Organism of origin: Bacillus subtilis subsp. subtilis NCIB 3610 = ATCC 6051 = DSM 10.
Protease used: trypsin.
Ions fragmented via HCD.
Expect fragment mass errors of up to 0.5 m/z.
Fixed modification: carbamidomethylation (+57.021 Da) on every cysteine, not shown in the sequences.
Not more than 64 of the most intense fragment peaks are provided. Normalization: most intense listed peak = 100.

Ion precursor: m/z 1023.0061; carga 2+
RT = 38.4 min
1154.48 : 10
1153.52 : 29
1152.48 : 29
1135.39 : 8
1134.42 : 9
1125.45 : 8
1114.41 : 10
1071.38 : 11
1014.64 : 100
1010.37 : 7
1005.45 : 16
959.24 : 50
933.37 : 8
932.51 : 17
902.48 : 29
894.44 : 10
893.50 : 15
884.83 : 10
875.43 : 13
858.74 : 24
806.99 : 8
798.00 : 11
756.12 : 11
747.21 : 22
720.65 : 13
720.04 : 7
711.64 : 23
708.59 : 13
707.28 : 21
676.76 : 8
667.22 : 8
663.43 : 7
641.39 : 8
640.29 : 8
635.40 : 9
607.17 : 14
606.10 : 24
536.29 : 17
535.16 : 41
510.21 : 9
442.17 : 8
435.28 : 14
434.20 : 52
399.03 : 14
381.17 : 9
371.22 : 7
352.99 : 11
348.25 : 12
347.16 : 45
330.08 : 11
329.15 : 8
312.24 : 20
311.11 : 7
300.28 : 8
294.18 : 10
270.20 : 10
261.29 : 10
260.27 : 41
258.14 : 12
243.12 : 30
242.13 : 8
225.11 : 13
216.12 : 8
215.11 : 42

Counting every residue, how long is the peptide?
The peptide is 18 residues long.

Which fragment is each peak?
215.11 → a2
225.11 → b2-H2O
242.13 → y2-H2O
243.12 → b2
260.27 → y2
312.24 → b3-H2O
329.15 → y3-H2O
330.08 → b3
347.16 → y3
399.03 → a4
434.20 → y4
435.28 → y4 M+1
535.16 → y5
536.29 → y5 M+1
606.10 → y6
640.29 → b6
707.28 → y7
875.43 → y8-H2O
893.50 → y8
894.44 → y8 M+1
932.51 → b8
933.37 → b8 M+1
1134.42 → b10-H2O
1152.48 → b10

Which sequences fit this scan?
EISPGRYEGYWTATSSIK (0.99)

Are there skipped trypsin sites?
The count is 1, after R6.

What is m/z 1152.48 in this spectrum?
Peak m/z 1152.48 -> b10: the first 10 residues (EISPGRYEGY), charge 1+.

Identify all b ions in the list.
b2, b3, b6, b8 and b10.